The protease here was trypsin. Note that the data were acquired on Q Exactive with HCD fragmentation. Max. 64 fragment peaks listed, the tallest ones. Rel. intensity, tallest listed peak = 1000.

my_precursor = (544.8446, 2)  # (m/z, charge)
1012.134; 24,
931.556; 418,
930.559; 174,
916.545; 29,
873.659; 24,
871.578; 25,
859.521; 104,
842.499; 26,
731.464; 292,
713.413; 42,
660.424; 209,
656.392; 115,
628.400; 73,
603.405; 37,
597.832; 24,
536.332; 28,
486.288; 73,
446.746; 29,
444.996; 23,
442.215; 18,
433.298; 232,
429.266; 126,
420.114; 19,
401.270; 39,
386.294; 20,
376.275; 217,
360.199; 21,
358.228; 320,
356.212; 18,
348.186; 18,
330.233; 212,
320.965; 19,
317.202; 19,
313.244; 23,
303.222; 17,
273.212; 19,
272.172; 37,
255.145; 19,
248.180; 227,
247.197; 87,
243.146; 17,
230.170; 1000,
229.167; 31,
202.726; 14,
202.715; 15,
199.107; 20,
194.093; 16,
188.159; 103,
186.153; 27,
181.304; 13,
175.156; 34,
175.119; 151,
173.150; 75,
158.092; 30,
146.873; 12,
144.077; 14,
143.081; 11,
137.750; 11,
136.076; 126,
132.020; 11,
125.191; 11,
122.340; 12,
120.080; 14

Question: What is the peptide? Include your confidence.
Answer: (+229.16)-QAGGIGK(+229.16) - 0.95

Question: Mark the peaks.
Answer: {"230.170": "intact tag", "358.228": "b1", "731.464": "y6", "433.298": "y2", "376.275": "y1", "330.233": "a1", "660.424": "y5", "429.266": "b2", "656.392": "b5", "628.400": "a5", "486.288": "b3", "713.413": "b6", "401.270": "a2", "603.405": "y4", "536.332": "precursor-NH3++"}

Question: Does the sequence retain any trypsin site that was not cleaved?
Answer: None.

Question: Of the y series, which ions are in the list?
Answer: y1, y2, y4, y5 and y6.